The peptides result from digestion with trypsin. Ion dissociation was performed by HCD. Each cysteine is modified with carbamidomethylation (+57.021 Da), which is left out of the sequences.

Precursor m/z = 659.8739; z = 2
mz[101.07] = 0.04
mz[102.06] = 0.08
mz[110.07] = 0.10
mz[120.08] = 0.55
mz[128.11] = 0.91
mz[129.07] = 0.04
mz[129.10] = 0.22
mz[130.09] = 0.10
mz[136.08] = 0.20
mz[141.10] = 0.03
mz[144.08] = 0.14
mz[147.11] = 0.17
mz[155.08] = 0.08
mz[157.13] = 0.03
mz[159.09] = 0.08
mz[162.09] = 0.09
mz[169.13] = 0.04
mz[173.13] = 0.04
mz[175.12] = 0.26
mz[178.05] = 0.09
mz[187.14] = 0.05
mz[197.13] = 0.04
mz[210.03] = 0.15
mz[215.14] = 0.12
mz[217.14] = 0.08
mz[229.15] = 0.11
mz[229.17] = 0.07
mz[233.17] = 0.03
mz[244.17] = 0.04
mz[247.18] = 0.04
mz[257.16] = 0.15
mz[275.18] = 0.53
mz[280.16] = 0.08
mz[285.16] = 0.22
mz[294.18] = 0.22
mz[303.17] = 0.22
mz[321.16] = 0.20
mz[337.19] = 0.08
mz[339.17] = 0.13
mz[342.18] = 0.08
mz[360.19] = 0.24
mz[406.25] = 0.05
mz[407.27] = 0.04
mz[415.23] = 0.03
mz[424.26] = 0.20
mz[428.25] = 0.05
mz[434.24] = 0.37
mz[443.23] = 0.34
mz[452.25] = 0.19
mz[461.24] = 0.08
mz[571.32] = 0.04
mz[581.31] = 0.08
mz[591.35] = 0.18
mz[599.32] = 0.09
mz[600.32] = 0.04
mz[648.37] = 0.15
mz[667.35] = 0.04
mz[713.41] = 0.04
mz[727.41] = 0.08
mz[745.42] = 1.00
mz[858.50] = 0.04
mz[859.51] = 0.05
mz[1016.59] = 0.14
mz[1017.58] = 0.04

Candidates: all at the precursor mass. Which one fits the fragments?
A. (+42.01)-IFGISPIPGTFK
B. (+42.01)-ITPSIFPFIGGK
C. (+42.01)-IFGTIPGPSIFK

It is C, (+42.01)-IFGTIPGPSIFK.

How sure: very strong
Interpreted peaks: 745.42: y7 | 128.11: a1 | 120.08: imm F | 275.18: a2 | 443.23: b4-H2O | 360.19: b3 | 303.17: b2 | 129.10: y1-H2O | 285.16: b2-H2O | 294.18: y2 | 452.25: PGPSI internal | 591.35: y5 | 147.11: y1 | 648.37: y6 | 1016.59: y10 | 339.17: PGPS internal | 215.14: TI internal | 130.09: y1-NH3 | 599.32: PGPSIF internal | 155.08: PG internal | 461.24: b4 | 727.41: y7-H2O | 342.18: b3-H2O | 187.14: TI-CO internal | 858.50: y8 | 197.13: TI-H2O internal | 407.27: y3